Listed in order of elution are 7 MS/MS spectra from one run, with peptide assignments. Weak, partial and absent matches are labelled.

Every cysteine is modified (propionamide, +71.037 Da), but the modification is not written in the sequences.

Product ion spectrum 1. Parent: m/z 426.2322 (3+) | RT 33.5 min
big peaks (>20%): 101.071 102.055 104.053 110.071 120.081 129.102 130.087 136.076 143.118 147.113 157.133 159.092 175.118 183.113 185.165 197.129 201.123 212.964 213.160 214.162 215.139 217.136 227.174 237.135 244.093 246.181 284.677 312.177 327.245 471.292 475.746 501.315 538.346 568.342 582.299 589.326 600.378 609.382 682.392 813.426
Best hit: LNVHMNPPQVK
ID confidence: 0.99
Precursor error: -0.8 ppm
Observed mass: 1275.675 Da
Peak annotations:
- 101.071: imm Q
- 104.053: imm M
- 110.071: imm H
- 129.102: y1-H2O
- 130.087: y1-NH3
- 147.113: y1
- 246.181: y2
- 284.677: y5^2+
- 471.292: y4
- 475.746: y8^2+
- 568.342: y5
- 582.299: y10^2+
- 682.392: y6
- 813.426: y7

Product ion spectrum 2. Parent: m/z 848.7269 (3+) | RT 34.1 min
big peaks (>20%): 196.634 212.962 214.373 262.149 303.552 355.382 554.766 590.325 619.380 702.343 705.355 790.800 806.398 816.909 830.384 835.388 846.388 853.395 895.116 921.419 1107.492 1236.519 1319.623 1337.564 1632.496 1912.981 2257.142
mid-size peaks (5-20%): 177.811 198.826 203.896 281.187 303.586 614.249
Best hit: LQQHQSMPGTVTEGEDTDGGTLSR
ID confidence: 0.90
Precursor error: +1.2 ppm
Protein's organism: Bos taurus
Observed mass: 2543.159 Da
Peak annotations:
- 262.149: y2
- 554.766: b10^2+
- 590.325: y6
- 705.355: y7
- 806.398: y8
- 835.388: b7-H2O
- 846.388: y17^2+
- 853.395: b7
- 921.419: y9
- 1107.492: y11
- 1236.519: y12
- 1337.564: y13

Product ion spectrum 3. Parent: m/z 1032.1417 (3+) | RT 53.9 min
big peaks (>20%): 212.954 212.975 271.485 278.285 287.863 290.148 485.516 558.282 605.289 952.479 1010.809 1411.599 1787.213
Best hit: WTTAPKPTM(+15.99)ADELYDQDYPIHSVEDR
ID confidence: 0.60
Observed mass: 3093.403 Da
Peak annotations:
- 290.148: y2
- 558.282: y9^2+
- 605.289: y5
- 952.479: y8
- 1010.809: precursor-CH4SO^3+

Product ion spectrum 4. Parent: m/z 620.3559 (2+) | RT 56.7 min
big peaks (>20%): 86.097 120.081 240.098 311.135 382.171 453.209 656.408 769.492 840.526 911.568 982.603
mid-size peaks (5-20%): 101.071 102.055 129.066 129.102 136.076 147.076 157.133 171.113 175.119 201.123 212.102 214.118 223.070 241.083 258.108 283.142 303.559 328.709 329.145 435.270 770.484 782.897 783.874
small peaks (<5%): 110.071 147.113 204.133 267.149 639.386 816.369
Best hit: EQAAALPLALSR
ID confidence: 0.99
Precursor error: -0.8 ppm
Protein's organism: Bos taurus
Observed mass: 1238.697 Da
Peak annotations:
- 86.097: imm L/I
- 101.071: imm Q
- 102.055: a1
- 175.119: y1
- 201.123: internal-LS
- 214.118: internal-AAA
- 240.098: b2-H2O
- 241.083: b2-NH3
- 258.108: b2
- 311.135: b3-H2O
- 328.709: y6^2+
- 329.145: b3
- 382.171: b4-H2O
- 453.209: b5-H2O
- 639.386: y6-NH3
- 656.408: y6
- 769.492: y7
- 840.526: y8
- 911.568: y9
- 982.603: y10

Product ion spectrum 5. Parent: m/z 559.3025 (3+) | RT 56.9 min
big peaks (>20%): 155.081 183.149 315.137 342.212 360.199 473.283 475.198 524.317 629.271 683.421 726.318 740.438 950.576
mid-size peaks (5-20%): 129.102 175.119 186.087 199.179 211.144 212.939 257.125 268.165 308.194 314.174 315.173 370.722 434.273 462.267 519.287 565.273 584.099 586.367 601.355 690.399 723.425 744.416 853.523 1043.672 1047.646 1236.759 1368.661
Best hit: AGQAM(+15.99)PGPPLGPILGQR
ID confidence: 0.99
Precursor error: -1.1 ppm
Protein's organism: Bos taurus
Observed mass: 1674.886 Da
Peak annotations:
- 155.081: internal-PG
- 175.119: y1
- 183.149: internal-PL-CO
- 186.087: internal-GQ
- 211.144: internal-PL
- 257.125: b3
- 268.165: internal-PLG
- 308.194: internal-PPL
- 342.212: y6^2+
- 360.199: y3
- 370.722: y7^2+
- 462.267: internal-PGPPL
- 473.283: y4
- 475.198: b5
- 524.317: y10^2+
- 565.273: b7-CH4SO
- 586.367: y5
- 601.355: y12^2+
- 629.271: b7
- 683.421: y6
- 723.425: y7-NH3
- 726.318: b8
- 740.438: y7
- 853.523: y8
- 950.576: y9
- 1047.646: y10

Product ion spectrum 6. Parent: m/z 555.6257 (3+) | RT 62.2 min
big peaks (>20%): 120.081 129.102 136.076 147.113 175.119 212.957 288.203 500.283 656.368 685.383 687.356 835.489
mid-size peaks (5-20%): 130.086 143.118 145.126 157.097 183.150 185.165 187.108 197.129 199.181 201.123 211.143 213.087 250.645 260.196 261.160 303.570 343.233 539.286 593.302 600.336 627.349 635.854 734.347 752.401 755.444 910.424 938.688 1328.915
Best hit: TPYYSVAQVGVPDLR
ID confidence: 0.90
Precursor error: -1.0 ppm
Protein's organism: Bos taurus
Observed mass: 1663.855 Da
Peak annotations:
- 136.076: imm Y
- 175.119: y1
- 250.645: y4^2+
- 288.203: y2
- 500.283: y4
- 656.368: y6
- 755.444: y7
- 910.424: b8

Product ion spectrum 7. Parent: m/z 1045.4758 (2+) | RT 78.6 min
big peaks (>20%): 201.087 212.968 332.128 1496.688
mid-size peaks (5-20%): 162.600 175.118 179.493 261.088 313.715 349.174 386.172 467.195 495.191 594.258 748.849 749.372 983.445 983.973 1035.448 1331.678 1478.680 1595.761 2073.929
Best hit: AEMYVPMTEDIYNAISDK
ID confidence: 0.90
Precursor error: -0.6 ppm
Protein's organism: Bos taurus
Observed mass: 2088.937 Da
Peak annotations:
- 201.087: b2
- 261.088: internal-EM
- 332.128: b3
- 349.174: y3
- 467.195: a4
- 495.191: b4
- 594.258: b5
- 748.849: y13^2+
- 1478.680: y13-H2O
- 1496.688: y13
- 1595.761: y14

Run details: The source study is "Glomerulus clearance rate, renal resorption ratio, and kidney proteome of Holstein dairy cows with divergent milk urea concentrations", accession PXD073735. Sampled organism(s): Bos taurus. Experimental condition: strain: German Holstein; material: kidney cortex and medulla; medium: total mixed ration, 15% crude protein. Proteins were cut into peptides with trypsin. The mass spectrometer used for acquisition was Q Exactive HF.